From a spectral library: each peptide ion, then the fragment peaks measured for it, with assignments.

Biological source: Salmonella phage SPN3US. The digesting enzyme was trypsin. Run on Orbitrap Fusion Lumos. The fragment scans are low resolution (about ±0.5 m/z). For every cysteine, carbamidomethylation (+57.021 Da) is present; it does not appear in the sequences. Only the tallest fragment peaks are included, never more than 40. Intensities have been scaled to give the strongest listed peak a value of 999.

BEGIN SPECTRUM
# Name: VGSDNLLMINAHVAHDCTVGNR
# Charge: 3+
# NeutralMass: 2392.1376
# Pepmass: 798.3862
110.1 -> I=390 <Imm-H>
129.1 -> I=547 <a2>
169.2 -> I=270
175.2 -> I=410 <y1>
197.2 -> I=240
226.1 -> I=284 <b3-H2O>
235.2 -> I=297
244.2 -> I=258 <b3>
262.2 -> I=232
285.1 -> I=237
341.3 -> I=214
345.3 -> I=208
368.2 -> I=262
369.3 -> I=235
428.2 -> I=291 <y4-NH3>
456.2 -> I=242 <b5-NH3>
482.3 -> I=348
541.3 -> I=334
552.3 -> I=288
553.3 -> I=541
571.3 -> I=253
602.4 -> I=421
633.4 -> I=252 <y11^2 or b12^2>
668.7 -> I=275 <y12^2>
677.2 -> I=209
683.3 -> I=220 <b13^2 or b19^3>
699.4 -> I=370 <b7>
706.3 -> I=238 <y6>
725.8 -> I=319 <y13^2>
770.5 -> I=471
780.4 -> I=508
782.4 -> I=561 <y14^2>
789.6 -> I=751
821.3 -> I=213 <y7>
847.9 -> I=886 <y15^2>
904.4 -> I=999 <y16^2>
937.6 -> I=324
938.6 -> I=467
958.4 -> I=216 <y8>
1029.4 -> I=451 <y9>
END SPECTRUM
Assignment confidence: 99%

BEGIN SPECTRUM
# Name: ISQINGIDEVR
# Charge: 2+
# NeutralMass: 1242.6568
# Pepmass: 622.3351
101.2 -> I=245
110.1 -> I=372
129.1 -> I=543
130.2 -> I=240
136.2 -> I=263
147.1 -> I=378
165.0 -> I=291
169.2 -> I=183
173.1 -> I=199 <a2>
175.2 -> I=450 <y1>
181.1 -> I=241
183.2 -> I=331 <b2-H2O>
185.2 -> I=202
197.2 -> I=183
199.2 -> I=181
200.2 -> I=236
201.1 -> I=254 <b2>
211.1 -> I=193
216.2 -> I=304
246.2 -> I=497
251.1 -> I=383
264.2 -> I=304
274.2 -> I=218 <y2>
279.2 -> I=185
301.2 -> I=187 <a3>
311.2 -> I=345 <b3-H2O>
329.2 -> I=264 <b3>
349.2 -> I=187
377.2 -> I=999
432.4 -> I=230
476.2 -> I=184
513.4 -> I=239 <y9-H2O^2>
518.3 -> I=245 <y4>
604.4 -> I=306
613.6 -> I=355 <parent-H2O^2>
688.4 -> I=429 <y6>
802.4 -> I=803 <y7>
803.4 -> I=300 <y7 13C>
864.5 -> I=373
915.5 -> I=552 <y8>
END SPECTRUM
Assignment confidence: 99%